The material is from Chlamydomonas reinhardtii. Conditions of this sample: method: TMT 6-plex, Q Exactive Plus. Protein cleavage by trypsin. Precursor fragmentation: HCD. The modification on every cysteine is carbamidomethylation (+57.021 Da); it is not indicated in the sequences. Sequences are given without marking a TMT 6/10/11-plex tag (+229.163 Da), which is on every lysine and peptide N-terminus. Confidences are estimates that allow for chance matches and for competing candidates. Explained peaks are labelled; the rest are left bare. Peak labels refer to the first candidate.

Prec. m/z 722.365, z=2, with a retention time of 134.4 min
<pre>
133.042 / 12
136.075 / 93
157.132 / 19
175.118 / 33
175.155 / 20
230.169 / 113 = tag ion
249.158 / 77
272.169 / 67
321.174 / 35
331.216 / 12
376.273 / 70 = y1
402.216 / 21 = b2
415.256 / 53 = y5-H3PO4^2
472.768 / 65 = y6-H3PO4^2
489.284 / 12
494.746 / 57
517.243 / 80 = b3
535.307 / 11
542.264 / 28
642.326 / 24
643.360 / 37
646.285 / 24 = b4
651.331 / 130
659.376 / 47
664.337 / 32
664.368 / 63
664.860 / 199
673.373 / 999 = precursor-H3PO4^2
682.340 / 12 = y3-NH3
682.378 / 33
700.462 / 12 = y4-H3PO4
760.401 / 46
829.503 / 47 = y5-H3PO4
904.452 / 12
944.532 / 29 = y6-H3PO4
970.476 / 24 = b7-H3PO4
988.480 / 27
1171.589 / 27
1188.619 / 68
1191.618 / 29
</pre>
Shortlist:
#1 GDDEVS(+79.97)RK 0.98
Modifications: phosphorylation on S6
Molecular formula: C51[13C]8H101N14[15N]2O23P
Backbone bonds with an ion: 4 of 7
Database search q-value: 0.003
From protein: Intraflagellar transport protein 43 (IFT43, A8HYP5)
Position in protein: 134-141
Organism: Chlamydomonas reinhardtii
Precursor neutral mass: 1442.715 Da
Residues whose order the peaks leave open: G1-D2, V5-R7